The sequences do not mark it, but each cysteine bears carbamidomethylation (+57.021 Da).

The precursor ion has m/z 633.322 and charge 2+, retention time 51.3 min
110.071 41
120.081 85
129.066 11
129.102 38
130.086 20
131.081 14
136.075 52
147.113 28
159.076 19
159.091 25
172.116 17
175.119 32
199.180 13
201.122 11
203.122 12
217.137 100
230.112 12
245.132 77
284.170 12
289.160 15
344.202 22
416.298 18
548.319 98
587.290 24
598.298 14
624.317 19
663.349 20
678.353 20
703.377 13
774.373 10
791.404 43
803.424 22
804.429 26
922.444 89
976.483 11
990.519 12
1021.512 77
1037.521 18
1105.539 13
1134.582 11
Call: MLVMQDPIYR - 99%
Mods: none | Formula: C56H92N14O15S2 | Theoretical neutral mass: 1264.6308 Da | Matched intensity: 53% | Observed mass: 1264.629 Da | Residues the ladder does not order: M1-L2, P7-Y9
Fragment assignments: 136.08: imm(Y); 175.12: y(1); 217.14: a(2); 245.13: b(2); 344.20: b(3); 548.32: y(4); 624.32: prec-H2O++; 663.35: y(5); 774.37: y(6)-NH3; 791.40: y(6); 922.44: y(7); 1021.51: y(8)

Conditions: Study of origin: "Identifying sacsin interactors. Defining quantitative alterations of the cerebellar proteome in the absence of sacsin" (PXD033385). The study's record names Homo sapiens and Mus musculus. Sample details: strain: C57BL/6; material: cerebellum; genotype: Sacs knockout; extract: whole tissue lysate (8 M urea); method: Orbitrap Exploris 480. Protein cleavage by trypsin. Ion dissociation was performed by HCD.